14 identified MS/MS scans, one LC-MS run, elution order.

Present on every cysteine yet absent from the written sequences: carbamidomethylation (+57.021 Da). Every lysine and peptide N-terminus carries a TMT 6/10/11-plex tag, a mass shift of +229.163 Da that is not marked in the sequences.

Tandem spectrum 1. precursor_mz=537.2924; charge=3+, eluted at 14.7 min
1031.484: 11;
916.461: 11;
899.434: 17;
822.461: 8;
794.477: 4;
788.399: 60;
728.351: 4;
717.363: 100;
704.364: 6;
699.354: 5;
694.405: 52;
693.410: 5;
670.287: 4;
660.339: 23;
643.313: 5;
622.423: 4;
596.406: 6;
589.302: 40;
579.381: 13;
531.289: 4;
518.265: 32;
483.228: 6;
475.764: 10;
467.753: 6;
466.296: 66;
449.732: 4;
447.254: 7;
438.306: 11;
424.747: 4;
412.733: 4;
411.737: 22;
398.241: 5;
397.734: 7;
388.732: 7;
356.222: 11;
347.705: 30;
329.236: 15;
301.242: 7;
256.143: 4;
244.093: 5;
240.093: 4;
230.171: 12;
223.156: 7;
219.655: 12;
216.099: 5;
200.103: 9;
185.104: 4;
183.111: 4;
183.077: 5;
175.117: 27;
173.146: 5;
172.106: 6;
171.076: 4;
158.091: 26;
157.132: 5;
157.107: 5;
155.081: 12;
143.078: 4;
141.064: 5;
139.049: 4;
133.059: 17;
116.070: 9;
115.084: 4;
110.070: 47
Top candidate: VHLDQAGAASQGAR
Confidence: secure, 99%
Backbone bonds with an ion: 10 of 13
Source protein: L51_S25_CI-B8 domain-containing protein (HaLaN_09318, A0A699ZD66)
Protein positions: 16-29
Precursor neutral mass: 1608.855 Da
Assignments:
- 110.070: H immonium
- 157.107: y1-H2O
- 158.091: y1-NH3
- 172.106: QA-CO internal
- 175.117: y1
- 200.103: QA internal
- 216.099: SQ internal
- 230.171: intact tag
- 244.093: DQ internal
- 301.242: a1
- 329.236: b1
- 347.705: b4 2+
- 411.737: b5 2+
- 438.306: a2
- 447.254: b6 2+
- 449.732: y10-H2O 2+
- 466.296: b2
- 475.764: b7 2+
- 518.265: y5
- 531.289: prec-H2O 3+
- 579.381: b3
- 589.302: y6
- 643.313: y7-NH3
- 660.339: y7
- 694.405: b4
- 699.354: y8-H2O
- 717.363: y8
- 788.399: y9
- 822.461: b5
- 899.434: y10-NH3
- 916.461: y10
- 1031.484: y11

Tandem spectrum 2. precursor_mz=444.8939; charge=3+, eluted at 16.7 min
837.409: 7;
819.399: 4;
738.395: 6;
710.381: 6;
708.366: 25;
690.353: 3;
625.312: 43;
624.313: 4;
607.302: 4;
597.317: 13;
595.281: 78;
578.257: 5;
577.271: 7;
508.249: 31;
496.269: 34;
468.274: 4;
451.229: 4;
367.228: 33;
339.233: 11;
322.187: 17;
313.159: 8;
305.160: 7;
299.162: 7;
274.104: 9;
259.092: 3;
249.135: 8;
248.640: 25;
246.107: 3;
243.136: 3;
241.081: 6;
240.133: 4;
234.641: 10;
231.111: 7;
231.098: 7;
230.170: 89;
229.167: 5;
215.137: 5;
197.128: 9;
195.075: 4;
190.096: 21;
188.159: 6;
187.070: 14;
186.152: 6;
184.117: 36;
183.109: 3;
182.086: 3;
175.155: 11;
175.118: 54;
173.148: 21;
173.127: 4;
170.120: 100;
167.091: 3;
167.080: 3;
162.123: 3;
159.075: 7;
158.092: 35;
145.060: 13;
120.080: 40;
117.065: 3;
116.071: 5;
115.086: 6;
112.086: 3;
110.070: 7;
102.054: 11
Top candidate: HEELSGEFR
Confidence: secure, 99%
Backbone bonds with an ion: 8 of 8
Precursor neutral mass: 1331.660 Da
Assignments:
- 102.054: E immonium
- 110.070: H immonium
- 112.086: R-NH3 immonium
- 117.065: SG-CO internal
- 120.080: F immonium
- 145.060: SG internal
- 158.092: y1-NH3
- 159.075: GE-CO internal
- 175.118: y1
- 184.117: b1 2+
- 187.070: GE internal
- 230.170: intact tag
- 231.098: EE-CO internal
- 241.081: EE-H2O internal
- 248.640: b2 2+
- 259.092: EE internal
- 274.104: SGE internal
- 305.160: y2-NH3
- 313.159: b3 2+
- 322.187: y2
- 339.233: a1
- 367.228: b1
- 451.229: y3
- 468.274: a2
- 496.269: b2
- 508.249: y4
- 577.271: y5-H2O
- 578.257: y5-NH3
- 595.281: y5
- 597.317: a3
- 607.302: b3-H2O
- 625.312: b3
- 690.353: y6-H2O
- 708.366: y6
- 738.395: b4
- 819.399: y7-H2O
- 837.409: y7

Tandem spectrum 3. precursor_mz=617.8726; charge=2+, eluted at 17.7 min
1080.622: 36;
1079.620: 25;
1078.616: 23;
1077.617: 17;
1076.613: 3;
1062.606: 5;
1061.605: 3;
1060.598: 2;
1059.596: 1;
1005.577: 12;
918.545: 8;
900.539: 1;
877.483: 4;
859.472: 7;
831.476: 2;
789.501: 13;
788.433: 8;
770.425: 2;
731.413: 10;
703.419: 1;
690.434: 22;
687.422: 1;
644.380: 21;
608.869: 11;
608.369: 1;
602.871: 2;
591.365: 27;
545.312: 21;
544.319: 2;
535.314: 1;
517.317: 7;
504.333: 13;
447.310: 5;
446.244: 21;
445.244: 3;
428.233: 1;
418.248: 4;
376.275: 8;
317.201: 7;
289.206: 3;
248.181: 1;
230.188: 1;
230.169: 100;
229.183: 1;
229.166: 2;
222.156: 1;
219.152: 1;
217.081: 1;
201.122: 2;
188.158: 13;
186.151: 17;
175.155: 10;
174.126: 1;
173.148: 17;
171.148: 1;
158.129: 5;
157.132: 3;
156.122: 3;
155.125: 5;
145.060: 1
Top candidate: SEVVSGAK
Confidence: secure, 99%
Backbone bonds with an ion: 7 of 7
Source protein: Nucleosome assembly protein (HaLaN_06268, A0A699Z5Z9)
Protein positions: 126-133
Precursor neutral mass: 1233.731 Da
Assignments:
- 230.169: intact tag
- 289.206: a1
- 317.201: b1
- 376.275: y1
- 418.248: a2
- 428.233: b2-H2O
- 446.244: b2
- 447.310: y2
- 504.333: y3
- 517.317: a3
- 545.312: b3
- 591.365: y4
- 608.869: prec-H2O 2+
- 644.380: b4
- 690.434: y5
- 703.419: a5
- 731.413: b5
- 770.425: b6-H2O
- 788.433: b6
- 789.501: y6
- 831.476: a7
- 859.472: b7
- 900.539: y7-H2O
- 918.545: y7

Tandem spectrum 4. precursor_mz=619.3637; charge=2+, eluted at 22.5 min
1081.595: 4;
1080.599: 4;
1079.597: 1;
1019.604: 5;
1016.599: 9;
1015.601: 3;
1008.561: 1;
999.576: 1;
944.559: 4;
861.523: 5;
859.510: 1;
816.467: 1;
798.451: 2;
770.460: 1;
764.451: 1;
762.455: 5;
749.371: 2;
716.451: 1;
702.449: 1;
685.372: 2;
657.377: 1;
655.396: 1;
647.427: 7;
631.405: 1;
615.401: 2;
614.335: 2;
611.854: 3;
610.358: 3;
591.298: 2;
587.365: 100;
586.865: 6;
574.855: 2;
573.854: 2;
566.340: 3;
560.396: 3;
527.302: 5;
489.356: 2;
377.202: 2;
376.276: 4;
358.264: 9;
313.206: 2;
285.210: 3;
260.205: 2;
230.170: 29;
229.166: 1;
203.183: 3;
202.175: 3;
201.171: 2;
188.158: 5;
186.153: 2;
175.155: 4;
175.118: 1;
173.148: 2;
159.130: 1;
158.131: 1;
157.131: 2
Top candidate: M(ox)VDSALK
Confidence: probable, 90%
Backbone bonds with an ion: 6 of 6
Source protein: Large ribosomal subunit protein uL5c (rpl5, A0A0S2IDM4)
Protein positions: 50-56
Precursor neutral mass: 1236.713 Da
Assignments:
- 230.170: intact tag
- 358.264: y1-H2O
- 376.276: y1
- 377.202: b1
- 489.356: y2
- 527.302: b3-CH4SO
- 560.396: y3
- 587.365: prec-CH4SO 2+
- 591.298: b3
- 610.358: prec-H2O 2+
- 614.335: b4-CH4SO
- 647.427: y4
- 685.372: b5-CH4SO
- 749.371: b5
- 762.455: y5
- 798.451: b6-CH4SO
- 861.523: y6

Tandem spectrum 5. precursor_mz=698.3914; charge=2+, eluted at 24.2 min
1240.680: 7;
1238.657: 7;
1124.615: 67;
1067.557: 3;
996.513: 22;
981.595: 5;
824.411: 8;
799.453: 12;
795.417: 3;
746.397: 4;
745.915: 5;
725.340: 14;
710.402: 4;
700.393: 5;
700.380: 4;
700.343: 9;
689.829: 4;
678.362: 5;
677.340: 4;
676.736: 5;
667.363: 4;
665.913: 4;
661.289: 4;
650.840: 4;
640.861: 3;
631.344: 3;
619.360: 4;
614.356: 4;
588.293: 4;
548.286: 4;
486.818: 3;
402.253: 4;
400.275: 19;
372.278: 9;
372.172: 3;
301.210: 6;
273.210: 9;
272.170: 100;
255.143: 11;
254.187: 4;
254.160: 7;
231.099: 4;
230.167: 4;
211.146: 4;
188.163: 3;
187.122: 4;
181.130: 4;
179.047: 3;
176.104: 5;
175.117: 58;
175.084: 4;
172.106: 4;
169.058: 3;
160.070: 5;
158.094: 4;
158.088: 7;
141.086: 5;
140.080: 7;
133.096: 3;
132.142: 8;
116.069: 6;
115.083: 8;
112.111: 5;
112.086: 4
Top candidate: AVPGSSAPLDPR
Confidence: probable, 90%
Backbone bonds with an ion: 5 of 11
Source protein: spermidine synthase (HaLaN_11658, A0A699Z138)
Protein positions: 136-147
Precursor neutral mass: 1394.768 Da
Assignments:
- 112.086: R-NH3 immonium
- 158.094: y1-NH3
- 175.117: y1
- 254.160: y2-H2O
- 255.143: y2-NH3
- 272.170: y2
- 273.210: a1
- 301.210: b1
- 372.278: a2
- 400.275: b2
- 548.286: y11 2+
- 710.402: b6-H2O
- 799.453: b7
- 824.411: y8-H2O
- 996.513: y10
- 1124.615: b10

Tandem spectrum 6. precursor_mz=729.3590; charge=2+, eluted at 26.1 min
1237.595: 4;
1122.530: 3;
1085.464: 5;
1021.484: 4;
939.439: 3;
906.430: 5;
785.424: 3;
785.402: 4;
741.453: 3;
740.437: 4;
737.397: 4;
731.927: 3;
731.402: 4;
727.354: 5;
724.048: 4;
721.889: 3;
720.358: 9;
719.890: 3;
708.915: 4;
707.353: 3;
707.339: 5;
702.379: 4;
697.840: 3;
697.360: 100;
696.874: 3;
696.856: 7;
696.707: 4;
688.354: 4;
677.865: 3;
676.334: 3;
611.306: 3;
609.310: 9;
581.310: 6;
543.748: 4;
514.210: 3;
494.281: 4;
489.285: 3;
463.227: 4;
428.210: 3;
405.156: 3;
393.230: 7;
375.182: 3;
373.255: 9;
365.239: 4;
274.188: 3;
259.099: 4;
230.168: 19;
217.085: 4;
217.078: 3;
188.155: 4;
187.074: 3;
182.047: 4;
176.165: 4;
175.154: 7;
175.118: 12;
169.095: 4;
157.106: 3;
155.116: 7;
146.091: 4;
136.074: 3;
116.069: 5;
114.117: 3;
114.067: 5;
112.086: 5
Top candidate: YTDM(ox)VDDVVR
Confidence: secure, 99%
Backbone bonds with an ion: 7 of 9
Source protein: BRO1 domain-containing protein (HaLaN_00737, A0A699YGK9)
Protein positions: 127-136
Precursor neutral mass: 1456.703 Da
Assignments:
- 112.086: R-NH3 immonium
- 136.074: Y immonium
- 175.118: y1
- 230.168: intact tag
- 274.188: y2
- 365.239: a1
- 373.255: y3
- 393.230: b1
- 494.281: b2
- 581.310: a3
- 609.310: b3
- 697.360: prec-CH4SO 2+
- 702.379: y6
- 720.358: prec-H2O 2+
- 1085.464: b7

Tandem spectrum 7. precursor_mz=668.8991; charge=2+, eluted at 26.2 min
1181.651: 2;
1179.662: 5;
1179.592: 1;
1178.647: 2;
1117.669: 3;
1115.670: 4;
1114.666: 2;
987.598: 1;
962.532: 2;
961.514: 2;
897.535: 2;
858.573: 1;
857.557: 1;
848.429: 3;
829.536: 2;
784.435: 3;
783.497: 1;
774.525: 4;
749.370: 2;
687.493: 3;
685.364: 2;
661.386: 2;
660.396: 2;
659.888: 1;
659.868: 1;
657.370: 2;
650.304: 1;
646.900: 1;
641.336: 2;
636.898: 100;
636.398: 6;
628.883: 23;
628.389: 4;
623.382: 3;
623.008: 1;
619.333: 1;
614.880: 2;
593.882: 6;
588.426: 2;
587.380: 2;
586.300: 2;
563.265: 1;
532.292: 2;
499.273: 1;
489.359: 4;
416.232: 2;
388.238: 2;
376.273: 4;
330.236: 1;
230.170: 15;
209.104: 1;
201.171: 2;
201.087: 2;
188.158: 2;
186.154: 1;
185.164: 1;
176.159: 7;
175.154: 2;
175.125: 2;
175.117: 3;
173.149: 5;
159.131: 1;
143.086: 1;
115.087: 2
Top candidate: GEM(ox)SVVLK
Confidence: probable, 90%
Backbone bonds with an ion: 6 of 7
Source protein: LsmAD domain-containing protein (HaLaN_04037, A0A699YHM4)
Protein positions: 64-71
Precursor neutral mass: 1335.784 Da
Assignments:
- 230.170: intact tag
- 376.273: y1
- 388.238: a2
- 416.232: b2
- 489.359: y2
- 563.265: b3
- 586.300: b4-CH4SO
- 588.426: y3
- 636.898: prec-CH4SO 2+
- 650.304: b4
- 659.888: prec-H2O 2+
- 685.364: b5-CH4SO
- 687.493: y4
- 749.370: b5
- 774.525: y5
- 784.435: b6-CH4SO
- 848.429: b6
- 857.557: y6-CH4SO
- 961.514: b7

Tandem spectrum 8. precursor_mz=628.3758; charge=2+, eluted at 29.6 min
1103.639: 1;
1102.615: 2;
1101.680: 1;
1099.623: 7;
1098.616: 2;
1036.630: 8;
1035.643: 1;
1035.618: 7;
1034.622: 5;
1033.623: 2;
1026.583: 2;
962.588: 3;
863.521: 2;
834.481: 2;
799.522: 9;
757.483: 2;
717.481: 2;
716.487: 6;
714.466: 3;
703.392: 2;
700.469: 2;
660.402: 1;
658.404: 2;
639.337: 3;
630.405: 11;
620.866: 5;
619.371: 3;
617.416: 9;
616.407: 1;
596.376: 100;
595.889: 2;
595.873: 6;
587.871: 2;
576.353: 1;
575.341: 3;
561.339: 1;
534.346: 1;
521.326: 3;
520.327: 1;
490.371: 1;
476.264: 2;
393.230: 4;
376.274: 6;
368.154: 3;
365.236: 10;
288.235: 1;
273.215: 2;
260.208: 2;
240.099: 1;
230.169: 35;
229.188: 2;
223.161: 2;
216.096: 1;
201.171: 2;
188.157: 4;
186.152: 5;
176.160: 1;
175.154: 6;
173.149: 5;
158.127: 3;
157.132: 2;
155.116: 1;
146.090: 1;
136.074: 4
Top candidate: YM(ox)VGALK
Confidence: probable, 90%
Backbone bonds with an ion: 4 of 6
Source protein: 3-phosphoshikimate 1-carboxyvinyltransferase (HaLaN_03900, A0A699YI23)
Protein positions: 184-190
Precursor neutral mass: 1254.737 Da
Assignments:
- 136.074: Y immonium
- 230.169: intact tag
- 365.236: a1
- 376.274: y1
- 393.230: b1
- 575.341: b3-CH4SO
- 596.376: prec-CH4SO 2+
- 617.416: y4
- 619.371: prec-H2O 2+
- 639.337: b3
- 703.392: b5-CH4SO
- 716.487: y5
- 799.522: y6-CH4SO
- 863.521: y6

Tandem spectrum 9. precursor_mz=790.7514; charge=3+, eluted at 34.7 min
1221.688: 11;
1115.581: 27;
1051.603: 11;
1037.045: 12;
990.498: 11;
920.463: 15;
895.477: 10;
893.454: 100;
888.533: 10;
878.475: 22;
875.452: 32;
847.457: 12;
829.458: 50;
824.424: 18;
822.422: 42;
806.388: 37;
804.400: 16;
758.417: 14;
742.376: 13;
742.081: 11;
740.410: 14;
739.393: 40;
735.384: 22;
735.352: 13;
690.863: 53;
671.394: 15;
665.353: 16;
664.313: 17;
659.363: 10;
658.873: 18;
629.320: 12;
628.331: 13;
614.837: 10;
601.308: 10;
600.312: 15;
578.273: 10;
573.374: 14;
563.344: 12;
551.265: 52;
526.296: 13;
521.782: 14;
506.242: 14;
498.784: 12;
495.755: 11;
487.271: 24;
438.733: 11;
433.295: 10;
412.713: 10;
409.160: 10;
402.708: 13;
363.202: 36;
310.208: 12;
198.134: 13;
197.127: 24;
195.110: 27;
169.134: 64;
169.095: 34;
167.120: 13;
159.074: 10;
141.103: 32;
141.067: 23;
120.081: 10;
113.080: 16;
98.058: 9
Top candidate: SSM(ox)LASAPPPAPVLAASASM(ox)PR
Confidence: probable, 90%
Backbone bonds with an ion: 10 of 21
Precursor neutral mass: 2369.232 Da
Assignments:
- 363.202: APPP internal
- 487.271: b3-CH4SO
- 506.242: y4
- 551.265: b3
- 664.313: y6
- 671.394: b5-CH4SO
- 690.863: y14 2+
- 735.352: y7
- 735.384: b5
- 739.393: y15 2+
- 742.376: y8-CH4SO
- 758.417: b6-CH4SO
- 804.400: b6-H2O
- 806.388: y8
- 822.422: b6
- 829.458: b7-CH4SO
- 875.452: b7-H2O
- 893.454: b7
- 990.498: b8
- 1115.581: y11

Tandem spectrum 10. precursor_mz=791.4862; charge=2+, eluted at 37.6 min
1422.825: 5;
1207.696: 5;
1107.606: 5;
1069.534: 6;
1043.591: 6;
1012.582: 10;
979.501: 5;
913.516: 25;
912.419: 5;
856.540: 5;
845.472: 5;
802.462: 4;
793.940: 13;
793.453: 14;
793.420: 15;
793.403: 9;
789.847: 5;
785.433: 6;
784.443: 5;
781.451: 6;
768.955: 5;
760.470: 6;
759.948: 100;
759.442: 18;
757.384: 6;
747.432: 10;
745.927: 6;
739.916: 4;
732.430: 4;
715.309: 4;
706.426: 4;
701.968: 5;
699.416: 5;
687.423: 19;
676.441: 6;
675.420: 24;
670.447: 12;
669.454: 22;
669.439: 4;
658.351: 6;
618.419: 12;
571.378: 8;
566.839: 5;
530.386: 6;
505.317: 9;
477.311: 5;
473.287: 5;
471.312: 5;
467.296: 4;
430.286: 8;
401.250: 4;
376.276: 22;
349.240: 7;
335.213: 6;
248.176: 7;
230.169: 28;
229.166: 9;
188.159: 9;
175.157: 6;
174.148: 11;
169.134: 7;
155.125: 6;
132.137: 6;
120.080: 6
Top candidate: LQVVPEPVDK
Confidence: secure, 99%
Backbone bonds with an ion: 5 of 9
Precursor neutral mass: 1580.958 Da
Assignments:
- 230.169: intact tag
- 376.276: y1
- 471.312: b2
- 473.287: y2-H2O
- 669.454: b4
- 687.423: y4
- 913.516: y6
- 1012.582: y7

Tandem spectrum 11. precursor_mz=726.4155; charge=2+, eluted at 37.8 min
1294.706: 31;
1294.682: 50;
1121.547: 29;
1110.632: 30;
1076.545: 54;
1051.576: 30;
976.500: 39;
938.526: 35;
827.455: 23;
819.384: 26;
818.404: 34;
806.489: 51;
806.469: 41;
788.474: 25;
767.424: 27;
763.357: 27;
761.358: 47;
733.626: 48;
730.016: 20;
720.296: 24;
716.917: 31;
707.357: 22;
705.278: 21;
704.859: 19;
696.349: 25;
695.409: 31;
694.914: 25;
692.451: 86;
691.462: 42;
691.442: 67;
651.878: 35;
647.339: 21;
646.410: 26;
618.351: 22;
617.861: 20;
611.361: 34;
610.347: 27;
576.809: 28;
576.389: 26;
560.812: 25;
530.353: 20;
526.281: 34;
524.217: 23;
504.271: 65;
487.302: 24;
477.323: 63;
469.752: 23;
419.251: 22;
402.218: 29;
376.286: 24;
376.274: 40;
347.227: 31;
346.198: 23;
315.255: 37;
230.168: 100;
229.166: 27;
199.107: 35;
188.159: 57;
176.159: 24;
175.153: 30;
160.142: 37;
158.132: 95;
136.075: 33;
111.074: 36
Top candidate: DGIMDTLTK
Confidence: secure, 98%
Backbone bonds with an ion: 5 of 8
Source protein: Aconitate hydratase, mitochondrial (HaLaN_27844, A0A6A0A9G9)
Protein positions: 38-46
Precursor neutral mass: 1450.816 Da
Assignments:
- 230.168: intact tag
- 376.274: y1
- 402.218: b2
- 477.323: y2
- 487.302: a3
- 691.462: y4
- 761.358: b5
- 788.474: y5-H2O
- 806.489: y5
- 1076.545: b8

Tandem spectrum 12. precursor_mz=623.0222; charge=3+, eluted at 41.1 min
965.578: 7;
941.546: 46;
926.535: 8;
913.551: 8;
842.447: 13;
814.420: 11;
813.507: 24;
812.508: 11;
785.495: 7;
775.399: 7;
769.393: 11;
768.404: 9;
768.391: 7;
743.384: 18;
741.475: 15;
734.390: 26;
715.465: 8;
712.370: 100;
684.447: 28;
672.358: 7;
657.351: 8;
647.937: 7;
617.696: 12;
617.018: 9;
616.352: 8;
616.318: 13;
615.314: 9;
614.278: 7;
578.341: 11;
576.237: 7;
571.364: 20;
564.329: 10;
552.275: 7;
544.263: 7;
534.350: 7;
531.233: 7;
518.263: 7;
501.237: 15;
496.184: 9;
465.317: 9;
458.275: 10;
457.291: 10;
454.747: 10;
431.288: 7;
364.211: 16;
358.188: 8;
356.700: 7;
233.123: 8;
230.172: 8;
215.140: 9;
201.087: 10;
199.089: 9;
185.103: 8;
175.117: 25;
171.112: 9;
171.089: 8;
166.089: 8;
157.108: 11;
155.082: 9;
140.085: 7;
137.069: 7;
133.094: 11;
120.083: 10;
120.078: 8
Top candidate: DIILGAEITPPSQQR
Confidence: secure, 99%
Backbone bonds with an ion: 10 of 14
Precursor neutral mass: 1866.045 Da
Assignments:
- 157.108: y1-H2O
- 175.117: y1
- 454.747: y8-H2O 2+
- 458.275: b2
- 501.237: y4-NH3
- 518.263: y4
- 571.364: b3
- 615.314: y5
- 617.018: prec-H2O 3+
- 684.447: b4
- 712.370: y6
- 741.475: b5
- 812.508: b6
- 913.551: a7
- 941.546: b7

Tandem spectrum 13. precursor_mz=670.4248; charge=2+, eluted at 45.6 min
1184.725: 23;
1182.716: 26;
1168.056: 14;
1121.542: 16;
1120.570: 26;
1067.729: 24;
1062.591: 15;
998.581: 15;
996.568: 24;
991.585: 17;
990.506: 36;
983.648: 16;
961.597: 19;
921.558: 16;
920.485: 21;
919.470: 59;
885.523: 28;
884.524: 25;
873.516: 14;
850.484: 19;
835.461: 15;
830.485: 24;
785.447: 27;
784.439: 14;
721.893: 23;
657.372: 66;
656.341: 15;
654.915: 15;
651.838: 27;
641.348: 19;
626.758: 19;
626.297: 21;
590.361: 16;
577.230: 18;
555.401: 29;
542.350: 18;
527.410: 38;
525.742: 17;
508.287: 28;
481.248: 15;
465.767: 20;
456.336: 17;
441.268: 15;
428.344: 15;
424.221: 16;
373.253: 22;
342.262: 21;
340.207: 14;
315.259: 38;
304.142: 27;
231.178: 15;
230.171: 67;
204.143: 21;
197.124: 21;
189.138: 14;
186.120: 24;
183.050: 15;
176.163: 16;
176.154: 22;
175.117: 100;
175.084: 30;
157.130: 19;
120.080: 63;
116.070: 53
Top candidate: ILVPTVDVVR
Confidence: probable, 90%
Backbone bonds with an ion: 4 of 9
Source protein: Dynein-1, subspecies f (HaLaN_00474, A0A699YJ30)
Protein positions: 160-169
Precursor neutral mass: 1338.835 Da
Assignments:
- 175.117: y1
- 230.171: intact tag
- 315.259: a1
- 373.253: y3
- 428.344: a2
- 456.336: b2
- 527.410: a3
- 555.401: b3
- 785.447: y7
- 884.524: y8
- 885.523: y8 M+1

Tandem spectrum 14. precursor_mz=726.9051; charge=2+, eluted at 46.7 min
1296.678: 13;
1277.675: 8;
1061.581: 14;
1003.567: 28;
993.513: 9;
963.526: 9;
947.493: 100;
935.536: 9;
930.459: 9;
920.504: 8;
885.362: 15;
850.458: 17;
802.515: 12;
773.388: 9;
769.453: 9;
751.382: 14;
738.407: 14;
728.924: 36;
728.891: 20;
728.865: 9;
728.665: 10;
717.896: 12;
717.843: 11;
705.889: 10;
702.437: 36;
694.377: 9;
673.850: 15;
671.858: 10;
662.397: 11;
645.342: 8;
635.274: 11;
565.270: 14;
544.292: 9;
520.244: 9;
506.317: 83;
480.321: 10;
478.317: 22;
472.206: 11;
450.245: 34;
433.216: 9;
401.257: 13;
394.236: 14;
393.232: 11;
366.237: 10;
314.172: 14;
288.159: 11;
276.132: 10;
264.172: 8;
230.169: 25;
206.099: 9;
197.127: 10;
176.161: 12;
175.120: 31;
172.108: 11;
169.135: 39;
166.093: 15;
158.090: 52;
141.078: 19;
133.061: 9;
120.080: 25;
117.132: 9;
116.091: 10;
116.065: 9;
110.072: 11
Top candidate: YLPVVSDFAGR
Confidence: secure, 99%
Backbone bonds with an ion: 6 of 10
Source protein: isoleucine--tRNA ligase (HaLaN_08869, A0A699Z251)
Protein positions: 473-483
Precursor neutral mass: 1451.796 Da
Assignments:
- 120.080: F immonium
- 158.090: y1-NH3
- 169.135: PV-CO internal
- 175.120: y1
- 197.127: PV internal
- 230.169: intact tag
- 276.132: FAG internal
- 393.232: b1
- 433.216: y4-NH3
- 450.245: y4
- 478.317: a2
- 506.317: b2
- 565.270: y5
- 635.274: y6-NH3
- 702.437: b4
- 717.896: prec-H2O 2+
- 751.382: y7
- 930.459: y9-NH3
- 947.493: y9
- 1003.567: b7

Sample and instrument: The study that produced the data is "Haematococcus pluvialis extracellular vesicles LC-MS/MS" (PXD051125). Sample conditions: organism: Haematococcus pluvialis; material: extracellular vesicles from culture medium; treatment: high light (350 µmol/m2/s) and sodium acetate (45 mM) stress; extract: exosome protein extraction kit, tryptic peptides; method: TMT labelling, HPLC fractionation, LC-MS/MS. The peptides come from proteins digested with trypsin.